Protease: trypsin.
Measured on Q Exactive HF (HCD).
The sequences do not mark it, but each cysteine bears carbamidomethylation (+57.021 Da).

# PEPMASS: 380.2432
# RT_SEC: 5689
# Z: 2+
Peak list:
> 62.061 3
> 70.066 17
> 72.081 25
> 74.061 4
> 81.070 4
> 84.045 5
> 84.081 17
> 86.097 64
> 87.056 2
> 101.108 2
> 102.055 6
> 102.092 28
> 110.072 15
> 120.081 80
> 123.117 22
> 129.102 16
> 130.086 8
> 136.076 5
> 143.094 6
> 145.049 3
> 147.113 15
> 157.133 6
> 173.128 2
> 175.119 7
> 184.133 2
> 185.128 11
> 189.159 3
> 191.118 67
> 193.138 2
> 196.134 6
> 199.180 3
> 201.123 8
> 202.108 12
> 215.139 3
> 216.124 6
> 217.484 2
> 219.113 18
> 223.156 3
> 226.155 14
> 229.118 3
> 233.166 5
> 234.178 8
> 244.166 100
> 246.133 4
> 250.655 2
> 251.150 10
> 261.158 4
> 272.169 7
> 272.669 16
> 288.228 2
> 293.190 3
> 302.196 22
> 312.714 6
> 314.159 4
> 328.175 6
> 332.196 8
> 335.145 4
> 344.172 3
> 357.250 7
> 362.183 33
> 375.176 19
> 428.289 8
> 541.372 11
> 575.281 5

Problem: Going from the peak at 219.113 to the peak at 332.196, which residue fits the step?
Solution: The gap amounts to 113.083; the matching residue is leucine or isoleucine (L/I) at residue mass 113.084.

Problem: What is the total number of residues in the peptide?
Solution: It has 7 residues.

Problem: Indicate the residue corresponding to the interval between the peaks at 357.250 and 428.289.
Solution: For a gap of 71.039, the match is alanine (A), with residue mass 71.037.

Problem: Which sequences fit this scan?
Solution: AFLAIPK
Confidence: 0.98

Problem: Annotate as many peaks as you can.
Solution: y2 at 244.166 | imm. F at 120.081 | a2 at 191.118 | imm. L/I at 86.097 | b2 at 219.113 | imm. K-NH3 at 84.081 | imm. P at 70.066 | y1-H2O at 129.102 | y1 at 147.113 | y2-H2O at 226.155 | internal LA at 185.128 | y5 at 541.372 | y4 at 428.289 | b3 at 332.196 | y1-NH3 at 130.086 | y3 at 357.250 | internal LA-CO at 157.133 | internal FL-CO at 233.166 | internal FL at 261.158 | imm. K at 101.108

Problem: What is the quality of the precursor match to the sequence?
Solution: m/z calculated: 380.2418. Resulting error: +3.7 ppm.